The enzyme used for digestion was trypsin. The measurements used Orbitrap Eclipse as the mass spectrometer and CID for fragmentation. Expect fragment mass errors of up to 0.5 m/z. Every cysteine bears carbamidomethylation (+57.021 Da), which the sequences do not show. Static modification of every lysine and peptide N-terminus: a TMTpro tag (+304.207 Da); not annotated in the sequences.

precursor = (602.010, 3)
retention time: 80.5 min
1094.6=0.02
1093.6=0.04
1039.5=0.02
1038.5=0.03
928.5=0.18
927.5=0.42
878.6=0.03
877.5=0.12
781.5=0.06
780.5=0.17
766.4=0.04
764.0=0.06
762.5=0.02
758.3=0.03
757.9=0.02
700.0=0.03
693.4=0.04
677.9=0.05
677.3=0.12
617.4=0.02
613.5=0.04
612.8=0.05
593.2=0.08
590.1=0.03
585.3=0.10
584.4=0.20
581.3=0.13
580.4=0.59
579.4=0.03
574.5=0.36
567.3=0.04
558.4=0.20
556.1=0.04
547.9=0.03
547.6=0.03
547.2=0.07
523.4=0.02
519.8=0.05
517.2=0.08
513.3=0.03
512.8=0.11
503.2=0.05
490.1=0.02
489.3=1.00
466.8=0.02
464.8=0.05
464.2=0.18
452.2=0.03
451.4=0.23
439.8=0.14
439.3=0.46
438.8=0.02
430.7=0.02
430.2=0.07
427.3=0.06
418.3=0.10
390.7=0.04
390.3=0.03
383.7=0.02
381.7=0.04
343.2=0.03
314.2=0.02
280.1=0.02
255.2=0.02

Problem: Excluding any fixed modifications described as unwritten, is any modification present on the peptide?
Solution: Modifications to report: none.

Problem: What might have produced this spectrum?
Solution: GPASYFPSIEK - confident

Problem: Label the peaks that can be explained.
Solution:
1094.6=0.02 [b8-H2O M+1]
1093.6=0.04 [b8-H2O]
1039.5=0.02 [none]
1038.5=0.03 [none]
928.5=0.18 [b6 M+1]
927.5=0.42 [b6]
878.6=0.03 [y5 M+1]
877.5=0.12 [y5]
781.5=0.06 [none]
780.5=0.17 [y4 or b5]
766.4=0.04 [none]
764.0=0.06 [none]
762.5=0.02 [none]
758.3=0.03 [none]
757.9=0.02 [none]
700.0=0.03 [none]
693.4=0.04 [y3]
677.9=0.05 [none]
677.3=0.12 [b10²⁺]
617.4=0.02 [b4]
613.5=0.04 [none]
612.8=0.05 [b9²⁺]
593.2=0.08 [none]
590.1=0.03 [none]
585.3=0.10 [none]
584.4=0.20 [none]
581.3=0.13 [y2 M+1]
580.4=0.59 [y2]
579.4=0.03 [none]
574.5=0.36 [none]
567.3=0.04 [none]
558.4=0.20 [none]
556.1=0.04 [none]
547.9=0.03 [none]
547.6=0.03 [none]
547.2=0.07 [none]
523.4=0.02 [none]
519.8=0.05 [none]
517.2=0.08 [none]
513.3=0.03 [none]
512.8=0.11 [y6²⁺ or b7²⁺]
503.2=0.05 [none]
490.1=0.02 [none]
489.3=1.00 [none]
466.8=0.02 [none]
464.8=0.05 [none]
464.2=0.18 [b6²⁺]
452.2=0.03 [y1 M+1]
451.4=0.23 [y1]
439.8=0.14 [none]
439.3=0.46 [y5²⁺]
438.8=0.02 [none]
430.7=0.02 [none]
430.2=0.07 [none]
427.3=0.06 [none]
418.3=0.10 [none]
390.7=0.04 [none]
390.3=0.03 [none]
383.7=0.02 [none]
381.7=0.04 [none]
343.2=0.03 [none]
314.2=0.02 [none]
280.1=0.02 [none]
255.2=0.02 [none]

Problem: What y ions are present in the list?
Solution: y1, y2, y3 and y5.

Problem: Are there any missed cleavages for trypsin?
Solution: None.